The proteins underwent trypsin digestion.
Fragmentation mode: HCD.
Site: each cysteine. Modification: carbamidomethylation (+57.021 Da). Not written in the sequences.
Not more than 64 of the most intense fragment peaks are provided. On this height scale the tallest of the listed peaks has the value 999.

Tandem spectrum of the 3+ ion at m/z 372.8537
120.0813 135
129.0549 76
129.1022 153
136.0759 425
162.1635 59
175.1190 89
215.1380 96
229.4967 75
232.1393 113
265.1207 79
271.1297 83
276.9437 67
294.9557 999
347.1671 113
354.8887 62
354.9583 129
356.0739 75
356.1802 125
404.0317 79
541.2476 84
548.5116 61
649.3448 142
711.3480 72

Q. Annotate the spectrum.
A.
136.0759	immonium Y
175.1190	y1
232.1393	y2
265.1207	a2
271.1297	y5^2+
347.1671	y3
356.1802	y7^2+
541.2476	y5
711.3480	y7

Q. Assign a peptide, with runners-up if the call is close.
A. YEIAVGHN(+0.98)GR (secure)

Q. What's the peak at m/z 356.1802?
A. m/z: 356.1802 | Ion: y7^2+ | Description: the last 7 residues (AVGHNGR), charge 2+